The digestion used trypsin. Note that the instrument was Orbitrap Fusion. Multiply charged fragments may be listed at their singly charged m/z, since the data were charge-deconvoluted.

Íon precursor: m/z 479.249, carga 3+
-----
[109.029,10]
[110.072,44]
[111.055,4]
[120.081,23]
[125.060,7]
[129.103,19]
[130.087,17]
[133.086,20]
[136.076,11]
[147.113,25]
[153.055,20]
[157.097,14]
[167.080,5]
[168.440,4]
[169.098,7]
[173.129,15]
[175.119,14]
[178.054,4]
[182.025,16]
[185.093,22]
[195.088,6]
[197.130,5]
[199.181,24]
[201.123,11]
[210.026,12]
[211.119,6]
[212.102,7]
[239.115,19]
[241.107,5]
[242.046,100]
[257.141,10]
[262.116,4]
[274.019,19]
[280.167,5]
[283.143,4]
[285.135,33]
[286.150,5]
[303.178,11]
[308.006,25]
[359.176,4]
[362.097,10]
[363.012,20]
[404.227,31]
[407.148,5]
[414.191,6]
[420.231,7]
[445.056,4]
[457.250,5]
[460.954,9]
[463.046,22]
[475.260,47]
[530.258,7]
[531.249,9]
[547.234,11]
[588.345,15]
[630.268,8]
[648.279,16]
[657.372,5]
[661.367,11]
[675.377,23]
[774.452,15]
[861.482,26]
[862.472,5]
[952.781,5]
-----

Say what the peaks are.
* 175.12 = y1
* 303.18 = y3
* 404.23 = y4
* 475.26 = y5
* 588.35 = y6
* 675.38 = y7
* 285.14 = b2
* 547.23 = b4
* 648.28 = b5
* 286.15 = y3-17
* 457.25 = y5-18
* 657.37 = y7-18
* 414.19 = b3-18
* 630.27 = b5-18
* 257.14 = a2
* 110.07 = imm H
* 120.08 = imm F

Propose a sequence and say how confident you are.
HFFDTLSLATGAR
Reliability: 0.99